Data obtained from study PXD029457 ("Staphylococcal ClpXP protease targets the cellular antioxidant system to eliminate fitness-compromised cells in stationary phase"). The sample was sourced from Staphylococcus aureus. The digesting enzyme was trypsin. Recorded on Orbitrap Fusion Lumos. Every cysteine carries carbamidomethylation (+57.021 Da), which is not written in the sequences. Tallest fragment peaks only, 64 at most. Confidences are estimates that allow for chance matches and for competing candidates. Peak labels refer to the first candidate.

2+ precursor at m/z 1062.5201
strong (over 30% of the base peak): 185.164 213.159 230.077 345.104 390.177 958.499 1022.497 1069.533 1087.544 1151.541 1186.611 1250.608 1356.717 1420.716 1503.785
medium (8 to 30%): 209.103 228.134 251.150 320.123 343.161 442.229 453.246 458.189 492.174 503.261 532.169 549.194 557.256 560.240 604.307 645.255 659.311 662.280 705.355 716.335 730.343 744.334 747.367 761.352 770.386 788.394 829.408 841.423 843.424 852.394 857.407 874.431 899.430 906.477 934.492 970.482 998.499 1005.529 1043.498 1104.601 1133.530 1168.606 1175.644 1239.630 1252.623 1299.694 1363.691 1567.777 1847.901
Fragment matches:
  390.177 y3
  503.261 y4
  604.307 y5
  705.355 y6
  852.394 y7
  1022.497 y9
  1151.541 y10
  1250.608 y11
  1363.691 y12
  1420.716 y13
  1567.777 y14
  899.430 y16^2
  213.159 b2
  442.229 b4
  557.256 b5
  761.352 b7
  874.431 b8
  788.394 y7-CH4SO
  958.499 y9-CH4SO
  1087.544 y10-CH4SO
  1133.530 y10-H2O
  1186.611 y11-CH4SO
  1299.694 y12-CH4SO
  1356.717 y13-CH4SO
  1503.785 y14-CH4SO
  857.407 b8-NH3
  185.164 a2
  209.103 internal-HA
  228.134 internal-LN
  230.077 internal-ND
  251.150 internal-IH
  320.123 internal-DFG
  343.161 internal-LND
  345.104 internal-NDD
  453.246 internal-TTIH
  458.189 internal-LNDD
  492.174 internal-NDDF
Sequence: VLNDDFGLVEGLM(+15.99)TTIHAY
Match confidence: confident
Chemical formula: C95H146N22O31S | Calculated mass: 2123.0245 Da | Precursor error: +0.5 ppm | Explained intensity: 75% | Measured neutral mass: 2123.026 Da